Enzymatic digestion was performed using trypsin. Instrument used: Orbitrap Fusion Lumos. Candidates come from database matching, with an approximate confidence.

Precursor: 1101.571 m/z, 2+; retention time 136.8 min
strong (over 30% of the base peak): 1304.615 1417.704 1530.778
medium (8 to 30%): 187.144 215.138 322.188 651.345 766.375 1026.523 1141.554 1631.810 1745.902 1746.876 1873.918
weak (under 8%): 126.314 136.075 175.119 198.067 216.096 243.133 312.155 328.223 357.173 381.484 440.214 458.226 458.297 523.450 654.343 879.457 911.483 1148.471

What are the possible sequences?
TILENTLIYDFLDTVEFR (firm)

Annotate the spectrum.
175.119 y1, 322.188 y2, 651.345 y5, 766.375 y6, 879.457 y7, 1026.523 y8, 1141.554 y9, 1304.615 y10, 1417.704 y11, 1530.778 y12, 1631.810 y13, 215.138 b2, 328.223 b3, 654.343 b6-H2O, 187.144 a2, 216.096 internal-NT, 243.133 internal-LE, 458.226 internal-LENT, 136.075 imm. Y

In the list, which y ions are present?
y1, y2, y5, y6, y7, y8, y9, y10, y11, y12 and y13.

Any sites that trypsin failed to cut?
None were missed.